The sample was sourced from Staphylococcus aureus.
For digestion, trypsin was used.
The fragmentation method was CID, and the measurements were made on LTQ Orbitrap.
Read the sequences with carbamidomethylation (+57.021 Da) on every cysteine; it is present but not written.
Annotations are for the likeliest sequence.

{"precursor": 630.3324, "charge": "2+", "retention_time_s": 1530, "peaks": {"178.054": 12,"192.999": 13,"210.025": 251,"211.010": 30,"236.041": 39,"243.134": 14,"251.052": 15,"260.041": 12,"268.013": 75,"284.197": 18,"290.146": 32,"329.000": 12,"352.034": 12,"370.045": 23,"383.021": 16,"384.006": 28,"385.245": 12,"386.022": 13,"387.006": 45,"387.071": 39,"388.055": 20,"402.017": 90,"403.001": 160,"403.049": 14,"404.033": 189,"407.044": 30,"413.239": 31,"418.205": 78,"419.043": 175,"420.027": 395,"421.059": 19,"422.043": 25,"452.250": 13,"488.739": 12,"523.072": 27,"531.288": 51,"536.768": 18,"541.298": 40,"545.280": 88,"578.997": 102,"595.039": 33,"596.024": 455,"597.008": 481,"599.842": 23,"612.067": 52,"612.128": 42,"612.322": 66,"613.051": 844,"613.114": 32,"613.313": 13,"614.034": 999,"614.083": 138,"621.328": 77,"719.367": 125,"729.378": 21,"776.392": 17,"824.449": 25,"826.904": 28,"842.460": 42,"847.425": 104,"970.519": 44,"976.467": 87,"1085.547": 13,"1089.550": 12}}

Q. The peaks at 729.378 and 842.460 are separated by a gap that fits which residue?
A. It works out to 113.082, which fits leucine or isoleucine (L/I) (residue mass 113.084).

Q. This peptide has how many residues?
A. Peptide length = 11 residues.

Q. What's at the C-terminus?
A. Arginine (R)

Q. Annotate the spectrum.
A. y2+ (290.146) | y3+ (418.205) | y4+ (531.288) | y6+ (719.367) | y7+ (847.425) | y8+ (976.467) | y8++ (488.739) | y9+ (1089.550) | y9++ (545.280) | b3+ (284.197) | b4+ (413.239) | b5+ (541.298) | b7+ (729.378) | b8+ (842.460) | b9+ (970.519) | b10+ (1085.547) | y9-NH3++ (536.768) | b8-H2O+ (824.449) | a4+ (385.245) | prec-H2O++ (621.328)

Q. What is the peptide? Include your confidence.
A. GLLEQSTLQDR
Est. probability: 99%
Alternative assignments: nothing close

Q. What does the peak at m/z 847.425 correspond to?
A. The signal at m/z 847.425 is annotated y7+: the last 7 residues (QSTLQDR), charge 1+.